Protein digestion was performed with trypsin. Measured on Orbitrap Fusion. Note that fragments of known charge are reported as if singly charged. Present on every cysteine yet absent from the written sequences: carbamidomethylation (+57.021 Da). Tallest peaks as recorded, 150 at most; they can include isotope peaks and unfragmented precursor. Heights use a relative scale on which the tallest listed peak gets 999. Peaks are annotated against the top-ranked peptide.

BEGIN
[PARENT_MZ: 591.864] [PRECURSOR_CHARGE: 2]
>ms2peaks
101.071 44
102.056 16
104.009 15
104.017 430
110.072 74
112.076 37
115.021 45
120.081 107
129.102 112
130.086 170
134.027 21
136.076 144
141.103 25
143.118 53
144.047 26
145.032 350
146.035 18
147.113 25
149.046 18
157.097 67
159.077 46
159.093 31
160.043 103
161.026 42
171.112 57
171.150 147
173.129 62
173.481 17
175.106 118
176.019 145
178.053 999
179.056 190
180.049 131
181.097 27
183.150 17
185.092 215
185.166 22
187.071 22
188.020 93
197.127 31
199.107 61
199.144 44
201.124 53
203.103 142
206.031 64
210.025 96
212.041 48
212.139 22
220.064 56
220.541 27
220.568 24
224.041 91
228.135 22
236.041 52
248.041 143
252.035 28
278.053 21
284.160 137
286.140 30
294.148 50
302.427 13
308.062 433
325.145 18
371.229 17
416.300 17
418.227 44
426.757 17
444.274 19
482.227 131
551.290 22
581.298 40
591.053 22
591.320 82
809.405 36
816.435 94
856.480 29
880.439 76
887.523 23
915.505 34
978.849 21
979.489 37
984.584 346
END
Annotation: y8 (984.584), y1-NH3 (130.086), a2 (171.150), y1-H2O (129.102), Q immonium (101.071), b2 (199.144), y1 (147.113), y7 (887.523), y7++ (444.274), y3 (416.300), E immonium (102.056)
Likeliest peptide: VVPTLQELRK [90%]
Mods: none
Chemical formula: C53H95N15O15
Share of listed intensity explained: 14%
Bond coverage: 4 of 9
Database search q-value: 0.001
Precursor neutral mass: 1181.713 Da
Residues the ladder does not order: T4-E7, L8-R9